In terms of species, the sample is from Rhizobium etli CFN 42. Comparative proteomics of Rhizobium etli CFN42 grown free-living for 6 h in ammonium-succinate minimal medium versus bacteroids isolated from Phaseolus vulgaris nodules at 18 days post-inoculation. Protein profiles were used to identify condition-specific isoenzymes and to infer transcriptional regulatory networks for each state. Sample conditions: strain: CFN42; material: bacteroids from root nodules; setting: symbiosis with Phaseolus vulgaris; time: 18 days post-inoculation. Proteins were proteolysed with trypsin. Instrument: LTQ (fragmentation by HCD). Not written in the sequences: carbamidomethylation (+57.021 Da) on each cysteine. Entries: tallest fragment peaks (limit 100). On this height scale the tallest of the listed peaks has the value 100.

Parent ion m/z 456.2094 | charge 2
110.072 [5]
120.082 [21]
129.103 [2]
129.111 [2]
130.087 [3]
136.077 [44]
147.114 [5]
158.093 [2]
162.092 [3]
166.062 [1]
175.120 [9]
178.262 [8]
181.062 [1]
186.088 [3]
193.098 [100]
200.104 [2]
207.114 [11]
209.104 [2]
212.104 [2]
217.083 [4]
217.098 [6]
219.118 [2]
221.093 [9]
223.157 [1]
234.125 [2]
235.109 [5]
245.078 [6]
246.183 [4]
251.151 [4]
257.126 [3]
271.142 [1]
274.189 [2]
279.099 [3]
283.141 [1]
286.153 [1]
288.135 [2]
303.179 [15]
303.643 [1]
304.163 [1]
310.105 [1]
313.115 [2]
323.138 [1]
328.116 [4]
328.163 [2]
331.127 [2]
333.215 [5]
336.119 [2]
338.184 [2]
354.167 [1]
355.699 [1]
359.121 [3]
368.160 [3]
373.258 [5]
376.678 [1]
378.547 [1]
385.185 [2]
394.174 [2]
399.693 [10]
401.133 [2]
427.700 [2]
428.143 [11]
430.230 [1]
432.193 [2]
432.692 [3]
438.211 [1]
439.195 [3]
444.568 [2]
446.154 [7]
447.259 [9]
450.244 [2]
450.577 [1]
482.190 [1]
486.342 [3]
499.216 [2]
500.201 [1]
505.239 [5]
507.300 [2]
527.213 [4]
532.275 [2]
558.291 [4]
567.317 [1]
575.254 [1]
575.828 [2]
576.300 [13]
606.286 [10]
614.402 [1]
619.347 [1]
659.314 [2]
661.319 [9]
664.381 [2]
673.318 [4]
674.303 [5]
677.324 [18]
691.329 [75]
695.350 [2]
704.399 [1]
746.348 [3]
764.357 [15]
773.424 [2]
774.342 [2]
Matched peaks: {"y1 +K": 147.114, "y2 +V": 246.183, "y3 +S": 333.215, "y4 +N": 447.259, "y5 +E": 576.300, "y6 +D": 691.329, "y7^2+ +Y": 427.700, "b2 +GY": 221.093, "b3 +D": 336.119, "y1-H2O": 129.103, "y1-NH3": 130.087, "y4-NH3": 430.230, "y5-H2O": 558.291, "y6-H2O": 673.318, "y6-NH3": 674.303, "a2": 193.098, "internal DE-CO": 217.083, "internal DE": 245.078, "internal YD": 279.099, "internal ENS-H2O": 313.115, "internal ENS": 331.127, "internal DEN": 359.121, "internal DENS": 446.154, "immonium Y": 136.077}
First choice: GYDENSVK, 0.99
Modifications: none
Monoisotopic mass: 910.4032 Da
Matched intensity: 53%
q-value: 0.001
Residues the ladder does not order: none